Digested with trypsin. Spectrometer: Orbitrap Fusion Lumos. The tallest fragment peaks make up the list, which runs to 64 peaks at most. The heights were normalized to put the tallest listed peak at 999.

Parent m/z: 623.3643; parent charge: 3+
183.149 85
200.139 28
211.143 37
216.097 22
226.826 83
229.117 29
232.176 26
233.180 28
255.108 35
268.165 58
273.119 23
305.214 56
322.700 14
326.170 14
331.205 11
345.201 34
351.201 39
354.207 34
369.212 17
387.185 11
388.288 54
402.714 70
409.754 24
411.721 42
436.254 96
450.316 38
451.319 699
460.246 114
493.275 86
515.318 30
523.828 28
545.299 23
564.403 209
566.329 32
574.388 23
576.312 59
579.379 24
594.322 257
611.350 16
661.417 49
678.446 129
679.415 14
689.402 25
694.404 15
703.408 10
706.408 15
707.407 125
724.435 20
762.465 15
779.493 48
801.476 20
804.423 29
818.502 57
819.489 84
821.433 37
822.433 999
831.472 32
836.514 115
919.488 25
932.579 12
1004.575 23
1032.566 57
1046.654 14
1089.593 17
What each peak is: 451.319: y(1); 564.403: y(2); 678.446: y(3); 779.493: y(4); 836.514: y(5); 1046.654: y(7); 523.828: y(7)^2; 436.254: b(1); 493.275: b(2); 594.322: b(3); 707.407: b(4); 822.433: b(5); 919.488: b(6); 1032.566: b(7); 1089.593: b(8); 661.417: y(3)-NH3; 762.465: y(4)-NH3; 818.502: y(5)-H2O; 819.489: y(5)-NH3; 409.754: y(5)-H2O^2; 932.579: y(6)-NH3; 515.318: y(7)-NH3^2; 576.312: b(3)-H2O; 689.402: b(4)-H2O; 804.423: b(5)-H2O; 566.329: a(3); 679.415: a(4); 1004.575: a(7); 183.149: int PL-CO; 211.143: int PL; 216.097: int TN; 229.117: int LD; 255.108: int GTN-H2O; 268.165: int PLG; 273.119: int GTN; 326.170: int LDP; 369.212: int PLGT; 387.185: int GTLD; 305.214: whole tag
Peptide call: (tmtpro)-MGTLDPLGTNIK(tmtpro) (prob. 99%)
Molecular formula: C70[13C]14H144N16[15N]4O24S | Calculated mass: 1867.0734 Da | Precursor error: -1.3 ppm | Matched intensity: 81% | Backbone bonds with an ion: 11 of 11 | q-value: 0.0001 | Observed mass: 1867.071 Da